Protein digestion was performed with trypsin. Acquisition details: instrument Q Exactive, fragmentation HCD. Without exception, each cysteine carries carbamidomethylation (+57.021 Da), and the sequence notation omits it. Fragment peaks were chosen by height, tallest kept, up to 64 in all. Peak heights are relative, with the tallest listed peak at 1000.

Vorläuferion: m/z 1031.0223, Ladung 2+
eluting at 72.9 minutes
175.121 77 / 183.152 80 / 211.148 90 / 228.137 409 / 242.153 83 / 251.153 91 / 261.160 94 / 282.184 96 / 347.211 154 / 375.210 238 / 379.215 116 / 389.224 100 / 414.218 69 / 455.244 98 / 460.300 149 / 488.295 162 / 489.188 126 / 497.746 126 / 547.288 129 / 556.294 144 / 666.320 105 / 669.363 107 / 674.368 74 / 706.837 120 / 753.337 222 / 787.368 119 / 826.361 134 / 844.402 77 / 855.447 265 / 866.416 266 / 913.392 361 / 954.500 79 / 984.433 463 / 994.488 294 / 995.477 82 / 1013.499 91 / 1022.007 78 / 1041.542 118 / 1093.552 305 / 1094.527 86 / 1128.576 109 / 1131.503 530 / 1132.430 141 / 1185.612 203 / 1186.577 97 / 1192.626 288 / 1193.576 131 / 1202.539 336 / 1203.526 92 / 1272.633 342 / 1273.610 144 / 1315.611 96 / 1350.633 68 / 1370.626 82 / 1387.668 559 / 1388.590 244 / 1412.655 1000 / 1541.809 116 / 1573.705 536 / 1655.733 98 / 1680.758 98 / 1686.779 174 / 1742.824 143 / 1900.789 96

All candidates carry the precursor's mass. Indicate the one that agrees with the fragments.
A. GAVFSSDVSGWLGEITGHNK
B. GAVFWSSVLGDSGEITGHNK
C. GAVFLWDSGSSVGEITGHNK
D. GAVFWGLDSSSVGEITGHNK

The answer is C. The number of matched b and y ions is 8 for A, 8 for B, 17 for C and 11 for D.

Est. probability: 99%
Interpreted peaks: b(3) at 228.14, y(2) at 261.16, a(4) at 347.21, b(4) at 375.21, y(4) at 455.24, a(5) at 460.30, b(5) at 488.30, y(5) at 556.29, y(6) at 669.36, b(6) at 674.37, y(15)++ at 787.37, y(8) at 855.45, y(9) at 954.50, p-H2O++ at 1022.01, y(10) at 1041.54, y(11) at 1128.58, y(12) at 1185.61, y(13) at 1272.63, y(14)-NH3 at 1370.63, y(14) at 1387.67, y(15) at 1573.71, y(16) at 1686.78